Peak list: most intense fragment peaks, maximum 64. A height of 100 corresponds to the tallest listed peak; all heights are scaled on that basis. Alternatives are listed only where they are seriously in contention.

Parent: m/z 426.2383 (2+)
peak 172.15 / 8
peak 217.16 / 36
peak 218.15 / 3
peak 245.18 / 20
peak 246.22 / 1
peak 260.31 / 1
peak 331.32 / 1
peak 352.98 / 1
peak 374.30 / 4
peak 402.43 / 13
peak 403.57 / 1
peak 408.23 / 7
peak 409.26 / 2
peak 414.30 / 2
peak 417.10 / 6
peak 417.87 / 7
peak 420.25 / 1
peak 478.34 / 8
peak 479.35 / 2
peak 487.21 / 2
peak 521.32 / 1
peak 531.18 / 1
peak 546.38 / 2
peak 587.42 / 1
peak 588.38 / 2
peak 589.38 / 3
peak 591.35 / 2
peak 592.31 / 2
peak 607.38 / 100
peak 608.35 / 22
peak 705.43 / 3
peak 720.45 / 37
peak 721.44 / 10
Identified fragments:
  478.34 y4
  607.38 y5 +E
  720.45 y6 +L
  245.18 b2 +ML
  374.30 b3 +E
  521.32 b4 +F
  592.31 b5 +A
  705.43 b6 +L
  589.38 y5-H2O
  217.16 a2
  479.35 y4 13C
  608.35 y5 13C
  721.44 y6 13C
Interpretation: MLEFALK - 99%
Calculated mass: 850.4623 Da
Mass error: -0.3 ppm
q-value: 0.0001
Neutral mass: 850.462 Da
Order not shown by the fragments: none

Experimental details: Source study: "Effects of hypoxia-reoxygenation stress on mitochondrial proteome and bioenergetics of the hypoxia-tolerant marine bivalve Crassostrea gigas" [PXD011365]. organism=Magallana gigas. Recorded for this sample: material: gill mitochondria; extract: phosphoprotein-enriched mitochondrial proteins. Protease: trypsin. Low-resolution MS/MS; allow 0.5 m/z on fragment masses.